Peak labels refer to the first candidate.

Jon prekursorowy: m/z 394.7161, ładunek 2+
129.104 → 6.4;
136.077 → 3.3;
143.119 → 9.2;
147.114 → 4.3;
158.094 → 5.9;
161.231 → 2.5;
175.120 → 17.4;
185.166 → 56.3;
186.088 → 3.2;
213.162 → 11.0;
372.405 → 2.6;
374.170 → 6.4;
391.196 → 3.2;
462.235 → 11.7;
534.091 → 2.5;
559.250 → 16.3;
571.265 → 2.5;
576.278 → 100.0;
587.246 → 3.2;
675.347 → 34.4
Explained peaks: y1 +R 175.120 | y3 +SE 391.196 | y4 +A 462.235 | y5 +N 576.278 | y6 +V 675.347 | b2 +IV 213.162 | y1-17 158.094 | y3-17 374.170 | y5-17 559.250 | a2 185.166 | int NA 186.088
Ranked matches:
- IVNASER (99%)
Monoisotopic mass: 787.4188 Da; Matched intensity: 88%; Bonds covered: 5 of 6; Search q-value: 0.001; Protein's organism: Trichoplusia ni; Observed mass: 787.418 Da; Stretches of unproven order: S5-E6

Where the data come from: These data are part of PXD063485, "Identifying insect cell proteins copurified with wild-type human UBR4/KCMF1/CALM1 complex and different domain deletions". The sample was prepared from Trichoplusia ni. Sample conditions: strain: High Five cells; material: purified recombinant human UBR4/KCMF1/CALM1 complex with copurified insect proteins; extract: HisTrap affinity and size-exclusion purification. The proteins underwent trypsin digestion. Which instrument and fragmentation? Orbitrap Exploris 480 and HCD.